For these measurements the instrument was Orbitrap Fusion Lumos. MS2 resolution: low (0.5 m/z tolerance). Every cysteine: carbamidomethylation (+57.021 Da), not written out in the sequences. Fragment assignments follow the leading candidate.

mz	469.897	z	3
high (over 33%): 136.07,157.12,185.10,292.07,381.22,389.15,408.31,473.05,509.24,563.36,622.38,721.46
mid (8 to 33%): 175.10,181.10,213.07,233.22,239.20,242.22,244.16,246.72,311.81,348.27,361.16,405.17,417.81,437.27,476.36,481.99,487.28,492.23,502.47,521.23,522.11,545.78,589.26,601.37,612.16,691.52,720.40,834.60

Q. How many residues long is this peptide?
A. Residue count: 11.

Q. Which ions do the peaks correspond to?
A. y3-H3PO4 (381.22); imm Y (136.07); a2 or y1-H2O (157.12); y4-H3PO4 (509.24); b2 (185.10); y9-H3PO4²⁺ (563.36); y7³⁺ or y5-H3PO4²⁺ (311.81); y5²⁺ or y6-H3PO4²⁺ (361.16); y8-H3PO4²⁺ (481.99); y9²⁺ or y10-H3PO4²⁺ (612.16); b5 (589.26); y2-H3PO4 (244.16); b4 (476.36); y5 (720.40); y7-H3PO4²⁺ (417.81); b3 (348.27); parent-H3PO4³⁺ (437.27); y1 (175.10)

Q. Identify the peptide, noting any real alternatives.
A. SPYQLVLQHS[Phospho]R
P(correct): 0.99
Other contenders: n/a

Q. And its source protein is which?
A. Transforming growth factor-beta-induced protein ig-h3 (TGFBI, Q15582), residues 28 to 38.

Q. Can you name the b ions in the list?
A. b2, b3, b4 and b5.

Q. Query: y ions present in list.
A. y1 and y5.